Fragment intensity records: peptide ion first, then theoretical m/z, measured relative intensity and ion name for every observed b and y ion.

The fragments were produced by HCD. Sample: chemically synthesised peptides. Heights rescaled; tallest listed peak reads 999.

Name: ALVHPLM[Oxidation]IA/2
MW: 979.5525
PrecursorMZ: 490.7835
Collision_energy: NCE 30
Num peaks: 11
185.13 220 b2
203.14 290 y2
316.20 100 b6²⁺
389.72 509 b7²⁺
421.26 240 b4
560.31 80 y5
631.39 380 b6
697.37 30 y6
778.43 999 b7
796.44 60 y7
891.51 100 b8

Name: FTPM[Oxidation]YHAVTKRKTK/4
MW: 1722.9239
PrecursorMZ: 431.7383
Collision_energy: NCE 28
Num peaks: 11
147.11 10 y1
249.12 100 b2
381.25 10 y6²⁺
460.26 20 y11³⁺
466.31 30 y8²⁺
492.61 999 y12³⁺
526.29 90 y13³⁺
534.84 40 y9²⁺
616.37 100 y10²⁺
689.88 70 y11²⁺
761.50 20 y6

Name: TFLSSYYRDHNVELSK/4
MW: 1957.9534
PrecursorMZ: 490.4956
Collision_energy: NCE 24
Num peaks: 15
147.11 10 y1
249.12 170 b2
362.21 10 b3
413.72 10 y7²⁺
476.27 20 y4
504.25 30 y12³⁺
533.26 230 y13³⁺
570.95 999 y14³⁺
575.34 10 y5
619.98 120 y15³⁺
630.82 30 y10²⁺
689.38 10 y6
712.35 30 y11²⁺
755.87 150 y12²⁺
799.38 170 y13²⁺

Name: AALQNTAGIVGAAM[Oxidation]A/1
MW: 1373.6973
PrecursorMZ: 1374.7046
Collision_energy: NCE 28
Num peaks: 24
237.09 90 y2
256.17 20 b3
308.13 130 y3
379.16 50 y4
384.22 80 b4
436.19 250 y5
498.27 90 b5
535.25 659 y6
599.31 270 b6
648.34 150 y7
670.35 240 b7
705.36 519 y8
727.37 450 b8
776.40 260 y9
840.46 989 b9
877.44 150 y10
939.53 999 b10
991.49 130 y11
996.55 260 b11
1067.58 460 b12
1119.55 70 y12
1138.62 330 b13
1232.63 50 y13
1285.66 170 b14

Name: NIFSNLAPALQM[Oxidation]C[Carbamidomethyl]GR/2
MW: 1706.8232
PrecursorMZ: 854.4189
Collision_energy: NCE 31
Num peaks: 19
228.13 220 b2
232.14 10 y2
375.20 130 b3
392.17 20 y3
462.23 80 b4
474.72 50 y8²⁺
539.21 30 y4
576.28 40 b5
667.27 60 y5
689.36 140 b6
760.40 60 b7
780.35 40 y6
851.39 20 y7
948.44 999 y8
1019.48 410 y9
1132.56 90 y10
1246.60 60 y11
1333.64 110 y12
1480.70 60 y13